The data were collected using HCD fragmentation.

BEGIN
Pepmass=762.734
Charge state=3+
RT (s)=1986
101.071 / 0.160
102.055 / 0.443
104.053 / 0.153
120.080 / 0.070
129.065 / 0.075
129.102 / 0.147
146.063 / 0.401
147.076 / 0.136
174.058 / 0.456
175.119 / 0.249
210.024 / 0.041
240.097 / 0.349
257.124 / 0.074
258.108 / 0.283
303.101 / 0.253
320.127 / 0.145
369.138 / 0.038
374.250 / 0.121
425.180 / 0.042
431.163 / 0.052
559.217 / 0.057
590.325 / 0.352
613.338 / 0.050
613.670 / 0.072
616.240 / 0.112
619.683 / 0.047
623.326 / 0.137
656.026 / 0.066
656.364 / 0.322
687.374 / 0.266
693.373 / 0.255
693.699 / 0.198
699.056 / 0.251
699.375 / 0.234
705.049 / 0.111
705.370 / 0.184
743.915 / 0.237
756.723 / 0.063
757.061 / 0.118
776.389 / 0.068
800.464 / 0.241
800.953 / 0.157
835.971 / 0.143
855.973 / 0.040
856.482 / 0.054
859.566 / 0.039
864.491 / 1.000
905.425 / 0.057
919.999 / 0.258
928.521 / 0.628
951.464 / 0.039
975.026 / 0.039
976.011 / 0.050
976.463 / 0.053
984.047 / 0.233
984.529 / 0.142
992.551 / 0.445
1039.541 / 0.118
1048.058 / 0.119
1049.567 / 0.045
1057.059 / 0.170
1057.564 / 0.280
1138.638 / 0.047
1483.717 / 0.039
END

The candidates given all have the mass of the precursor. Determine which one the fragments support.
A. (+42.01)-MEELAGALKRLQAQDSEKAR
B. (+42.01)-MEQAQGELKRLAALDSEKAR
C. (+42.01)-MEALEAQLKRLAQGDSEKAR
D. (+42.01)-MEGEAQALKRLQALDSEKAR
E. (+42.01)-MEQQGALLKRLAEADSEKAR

Choose E, (+42.01)-MEQQGALLKRLAEADSEKAR.

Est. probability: 99%
Fragment assignments:
101.071 → imm. Q
102.055 → imm. E
104.053 → imm. M
129.065 → int. GA
146.063 → a1
174.058 → b1
175.119 → y1
240.097 → int. EQ-H2O
257.124 → int. QQ
258.108 → int. EQ
303.101 → b2
374.250 → y3
431.163 → b3
559.217 → b4
590.325 → y5
616.240 → b5
623.326 → y11(2+)
687.374 → y12(2+)
705.049 → y19(3+)
743.915 → y13(2+)
756.723 → precursor-H2O(3+)
757.061 → precursor-NH3(3+)
776.389 → y7
800.464 → y14(2+)
835.971 → y15(2+)
855.973 → y16-NH3(2+)
856.482 → y16-NH3(2+)+i
864.491 → y16(2+)
905.425 → y8
919.999 → y17-NH3(2+)
928.521 → y17(2+)
976.463 → y9
984.047 → y18-NH3(2+)
992.551 → y18(2+)
1048.058 → y19-H2O(2+)
1057.059 → y19(2+)
1057.564 → y19(2+)+i